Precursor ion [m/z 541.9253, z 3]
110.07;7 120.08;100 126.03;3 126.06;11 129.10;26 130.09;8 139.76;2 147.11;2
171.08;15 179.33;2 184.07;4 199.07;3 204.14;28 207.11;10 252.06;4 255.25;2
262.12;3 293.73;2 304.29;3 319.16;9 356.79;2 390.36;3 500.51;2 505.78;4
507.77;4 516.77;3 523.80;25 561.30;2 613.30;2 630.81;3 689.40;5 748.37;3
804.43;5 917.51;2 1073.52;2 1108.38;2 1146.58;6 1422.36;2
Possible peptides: {"ESFNNDLDKNKDGK": 0.99}
Monoisotopic mass: 1622.7536 Da
Precursor mass error: +0.3 ppm
Matched intensity: 65%
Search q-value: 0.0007
Protein match: Reticulocalbin-3 (A0A913XEB8)
Assignments: y1 (147.11), y2 (204.14), y3 (319.16), y5 (561.30), y6 (689.40), y7 (804.43), y8 (917.51), y9^2 (516.77), y10 (1146.58), y11^2 (630.81), y1-H2O (129.10), y1-NH3 (130.09), y9-H2O^2 (507.77), b2-H2O (199.07), int. FN (262.12), immonium F (120.08)

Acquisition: This one is from Exaiptasia diaphana. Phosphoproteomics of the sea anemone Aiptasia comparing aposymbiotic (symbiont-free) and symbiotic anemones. The sample: material: whole anemones; extract: TiO2 phosphopeptide enrichment after high pH fractionation. Protein digestion was performed with trypsin. The software merged each recognised isotope cluster into one peak at charge 1.